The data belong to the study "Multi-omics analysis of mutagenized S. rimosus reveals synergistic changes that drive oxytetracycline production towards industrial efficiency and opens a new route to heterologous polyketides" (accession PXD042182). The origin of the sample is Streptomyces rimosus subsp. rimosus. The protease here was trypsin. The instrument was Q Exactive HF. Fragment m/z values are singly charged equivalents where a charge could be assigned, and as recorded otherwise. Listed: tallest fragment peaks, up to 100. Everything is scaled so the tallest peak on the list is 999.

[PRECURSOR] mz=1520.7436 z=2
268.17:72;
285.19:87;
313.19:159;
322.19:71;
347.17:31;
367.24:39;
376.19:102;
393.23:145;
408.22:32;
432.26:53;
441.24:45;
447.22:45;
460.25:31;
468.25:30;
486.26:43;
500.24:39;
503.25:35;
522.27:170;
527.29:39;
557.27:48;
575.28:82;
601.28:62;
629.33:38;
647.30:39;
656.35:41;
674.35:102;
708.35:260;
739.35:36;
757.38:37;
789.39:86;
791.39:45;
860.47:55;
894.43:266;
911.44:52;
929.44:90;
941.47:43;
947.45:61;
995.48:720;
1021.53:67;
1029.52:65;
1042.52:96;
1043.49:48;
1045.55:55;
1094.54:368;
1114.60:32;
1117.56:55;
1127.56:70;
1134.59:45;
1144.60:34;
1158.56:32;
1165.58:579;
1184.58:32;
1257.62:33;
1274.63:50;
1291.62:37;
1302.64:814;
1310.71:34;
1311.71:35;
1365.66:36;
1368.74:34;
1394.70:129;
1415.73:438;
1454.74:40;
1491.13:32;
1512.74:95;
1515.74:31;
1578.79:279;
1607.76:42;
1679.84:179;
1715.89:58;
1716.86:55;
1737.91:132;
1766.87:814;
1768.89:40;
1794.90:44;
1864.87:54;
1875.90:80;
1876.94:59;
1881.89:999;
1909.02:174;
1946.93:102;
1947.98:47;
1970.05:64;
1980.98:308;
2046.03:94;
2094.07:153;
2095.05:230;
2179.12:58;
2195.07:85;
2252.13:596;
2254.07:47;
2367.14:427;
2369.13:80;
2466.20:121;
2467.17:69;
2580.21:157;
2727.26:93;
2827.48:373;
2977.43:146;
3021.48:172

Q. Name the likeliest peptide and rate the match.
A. GAALFDVDGTLVDSTYLHAVTWWEAFR
Confidence: secure, 99%

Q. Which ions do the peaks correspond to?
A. y15 at 1881.89, y14 at 1766.87, y10 at 1302.64, y7 at 995.48, y19 at 2252.13, y9 at 1165.58, y11 at 1415.73, y20 at 2367.14, y8 at 1094.54, y16 at 1980.98, y12 at 1578.79, y6 at 894.43, y5 at 708.35, y13 at 1679.84, y4 at 522.27, b4 at 313.19, y17 at 2094.07, y3 at 393.23, y21 at 2466.20, internal LFD at 376.19, b7 at 674.35, b19 at 1946.93, b11-H2O at 1042.52, b20 at 2046.03, b10-H2O at 929.44, a4 at 285.19, b8 at 789.39, y18 at 2195.07, b6 at 575.28, b18 at 1875.90, y2 at 322.19, b10 at 947.45, y19-H2O 2+ at 1117.56, y15-NH3 at 1864.87, a5 at 432.26, b13 at 1274.63, b6-H2O at 557.27, internal ALFD at 447.22, b16-H2O at 1607.76, b7-H2O at 656.35, b5 at 460.25

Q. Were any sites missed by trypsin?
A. No, none.

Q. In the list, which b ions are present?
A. b4, b5, b6, b7, b8, b10, b13, b18, b19 and b20.

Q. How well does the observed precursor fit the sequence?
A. Theoretical m/z = 1520.7456, thus error = -1.3 ppm.

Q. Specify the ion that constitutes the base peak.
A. The peak at m/z 1881.89 is y15: the last 15 residues (DSTYLHAVTWWEAFR), charge 1+.